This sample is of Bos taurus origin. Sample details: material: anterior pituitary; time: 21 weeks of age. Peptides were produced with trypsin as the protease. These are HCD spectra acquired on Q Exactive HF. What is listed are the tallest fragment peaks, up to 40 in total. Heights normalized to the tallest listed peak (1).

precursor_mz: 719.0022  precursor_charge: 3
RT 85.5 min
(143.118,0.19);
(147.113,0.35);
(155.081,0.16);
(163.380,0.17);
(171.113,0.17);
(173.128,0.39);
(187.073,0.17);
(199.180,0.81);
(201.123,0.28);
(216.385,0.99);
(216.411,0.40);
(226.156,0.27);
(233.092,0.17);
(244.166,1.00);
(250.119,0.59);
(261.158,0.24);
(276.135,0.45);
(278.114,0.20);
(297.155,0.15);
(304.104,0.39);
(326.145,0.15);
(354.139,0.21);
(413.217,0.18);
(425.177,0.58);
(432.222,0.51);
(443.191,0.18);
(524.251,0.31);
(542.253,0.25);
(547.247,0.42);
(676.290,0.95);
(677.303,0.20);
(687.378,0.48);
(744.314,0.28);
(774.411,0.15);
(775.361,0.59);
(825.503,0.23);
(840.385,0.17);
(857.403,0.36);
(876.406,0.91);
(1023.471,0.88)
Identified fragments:
- 147.11: y1 +K
- 261.16: y2 +N
- 432.22: y5 +GGG
- 547.25: y6 +D
- 676.29: y7 +E
- 775.36: y8 +V
- 876.41: y9 +T
- 1023.47: y10 +F
- 187.07: b2 +EG
- 443.19: b5 +ANA
- 542.25: b6 +V
- 744.31: b8 +SD
- 857.40: b9 +I
- 354.14: b4-18
- 425.18: b5-18
- 524.25: b6-18
- 840.39: b9-17
- 143.12: internal AV-28
- 171.11: internal AV
- 173.13: internal TV-28
- 201.12: internal TV
- 276.14: internal FQ
Peptide call: EGANAVSDIFQFTVEDGGGNK - 99%
Monoisotopic mass: 2153.9865 Da; Precursor mass error: -0.8 ppm; Intensity explained: 57%; Bonds covered: 13 of 20; Protein match: FRAS1-related extracellular matrix protein 2 (FREM2, F1MFH3); Observed mass: 2153.985 Da; Order not shown by the fragments: E1-G2, A3-A5, S7-D8, F10-Q11